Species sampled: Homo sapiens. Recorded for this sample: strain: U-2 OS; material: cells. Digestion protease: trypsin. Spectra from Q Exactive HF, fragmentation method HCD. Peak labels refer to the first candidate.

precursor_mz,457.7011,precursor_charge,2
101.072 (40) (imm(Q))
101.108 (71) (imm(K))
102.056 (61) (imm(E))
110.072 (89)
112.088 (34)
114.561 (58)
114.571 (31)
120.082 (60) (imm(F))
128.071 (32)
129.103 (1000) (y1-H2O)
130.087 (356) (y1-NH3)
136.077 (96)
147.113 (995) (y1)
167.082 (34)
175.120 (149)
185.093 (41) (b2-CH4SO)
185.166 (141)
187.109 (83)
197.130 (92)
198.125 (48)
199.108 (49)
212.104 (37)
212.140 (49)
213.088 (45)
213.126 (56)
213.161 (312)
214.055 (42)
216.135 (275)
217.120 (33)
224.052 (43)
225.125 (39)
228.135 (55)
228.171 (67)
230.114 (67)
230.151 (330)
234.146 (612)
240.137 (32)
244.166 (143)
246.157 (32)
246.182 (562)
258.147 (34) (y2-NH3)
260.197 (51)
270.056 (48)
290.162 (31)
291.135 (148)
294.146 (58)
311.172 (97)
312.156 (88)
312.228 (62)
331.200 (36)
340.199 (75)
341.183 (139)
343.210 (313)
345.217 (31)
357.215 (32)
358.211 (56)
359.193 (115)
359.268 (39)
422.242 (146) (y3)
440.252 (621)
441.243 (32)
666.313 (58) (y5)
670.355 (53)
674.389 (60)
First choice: TM[+15.9949]EDFQK
Estimated confidence: 0.90
Elemental formula: C38H59N9O15S | Mass error: +2.7 ppm | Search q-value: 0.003 | Species: Homo sapiens | Neutral mass: 913.388 Da | Specificity: one end was not made by the enzyme